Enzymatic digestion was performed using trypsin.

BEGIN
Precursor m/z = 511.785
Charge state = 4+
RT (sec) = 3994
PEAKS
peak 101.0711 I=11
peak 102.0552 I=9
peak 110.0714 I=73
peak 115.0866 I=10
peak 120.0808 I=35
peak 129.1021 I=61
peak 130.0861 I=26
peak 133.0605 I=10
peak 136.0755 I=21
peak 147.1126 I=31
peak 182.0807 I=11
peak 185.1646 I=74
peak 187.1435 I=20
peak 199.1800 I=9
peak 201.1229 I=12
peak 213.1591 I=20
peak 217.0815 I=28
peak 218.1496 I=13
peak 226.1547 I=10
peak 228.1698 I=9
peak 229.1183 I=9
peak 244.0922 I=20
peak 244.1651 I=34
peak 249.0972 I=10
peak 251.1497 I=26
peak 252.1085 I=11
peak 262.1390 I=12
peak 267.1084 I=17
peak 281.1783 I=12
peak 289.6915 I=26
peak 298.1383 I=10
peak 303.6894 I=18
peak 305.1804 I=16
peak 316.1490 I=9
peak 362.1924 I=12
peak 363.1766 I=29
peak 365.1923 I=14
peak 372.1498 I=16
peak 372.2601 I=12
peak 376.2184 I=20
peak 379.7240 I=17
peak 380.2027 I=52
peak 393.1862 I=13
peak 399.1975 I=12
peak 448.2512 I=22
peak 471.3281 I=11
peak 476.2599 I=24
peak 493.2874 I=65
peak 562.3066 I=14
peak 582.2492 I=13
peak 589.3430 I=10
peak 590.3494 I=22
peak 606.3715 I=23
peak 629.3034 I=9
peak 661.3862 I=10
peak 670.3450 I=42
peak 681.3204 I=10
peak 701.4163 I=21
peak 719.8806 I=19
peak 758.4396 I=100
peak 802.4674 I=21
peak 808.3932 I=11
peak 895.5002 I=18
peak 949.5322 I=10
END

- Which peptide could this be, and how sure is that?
  KNHIIVSEVEHPATIASAK
How sure: 0.98

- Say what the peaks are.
  E immonium = 102.0552, H immonium = 110.0714, y1-H2O = 129.1021, y1-NH3 = 130.0861, y1 = 147.1126, internal IV-CO = 185.1646, y2-NH3 = 201.1229, internal IV = 213.1591, internal SE = 217.0815, y2 = 218.1496, internal EV = 229.1183, internal EH-H2O = 249.0972, internal HI = 251.1497, internal NH = 252.1085, internal EH = 267.1084, internal VSE-H2O = 298.1383, b5^2 = 303.6894, y3 = 305.1804, internal VSE = 316.1490, b3-H2O = 362.1924, b3-NH3 = 363.1766, internal NHI = 365.1923, y4 = 376.2184, y8^2 = 379.7240, b3 = 380.2027, y9^2 = 448.2512, b4-NH3 = 476.2599, b4 = 493.2874, y11^2 = 562.3066, b5-NH3 = 589.3430, y6 = 590.3494, b5 = 606.3715, y7 = 661.3862, y13^2 = 670.3450, y14^2 = 719.8806, y8 = 758.4396, y9 = 895.5002

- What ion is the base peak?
  m/z 758.4396 is y8: the last 8 residues (PATIASAK), charge 1+.

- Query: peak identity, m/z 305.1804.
  m/z 305.1804 is due to y3, that is, the last 3 residues (SAK), charge 1+.